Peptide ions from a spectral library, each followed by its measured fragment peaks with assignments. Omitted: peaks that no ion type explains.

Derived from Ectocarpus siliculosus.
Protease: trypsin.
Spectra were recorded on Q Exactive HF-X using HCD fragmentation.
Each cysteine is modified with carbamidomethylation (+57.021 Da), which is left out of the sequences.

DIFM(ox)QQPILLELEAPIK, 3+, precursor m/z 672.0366
147.113 43 y1
201.123 93 a2
229.119 47 b2
357.250 100 y3
376.185 20 b3
404.157 28 internal-M(ox)QQ
423.168 20 internal-FM(ox)Q
428.286 52 y4
551.225 28 internal-FM(ox)QQ
557.325 27 y5
651.277 21 b5
670.414 60 y6
779.333 93 b6
799.455 98 y7
912.544 75 y8
1025.629 67 y9
1102.544 18 b9
Estimated confidence: 0.99

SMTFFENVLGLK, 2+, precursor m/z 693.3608
102.056 28 imm(E)
104.053 14 imm(M)
120.081 100 imm(F)
129.103 49 y1-H2O
130.087 26 y1-NH3
147.113 51 y1
191.086 96 a2
219.080 73 b2
302.116 55 b3-H2O
317.219 37 y3
320.129 32 b3
430.304 26 y4
449.186 15 b4-H2O
643.415 22 y6
772.461 49 y7
919.530 97 y8
1066.591 41 y9
1167.641 39 y10
Estimated confidence: 0.99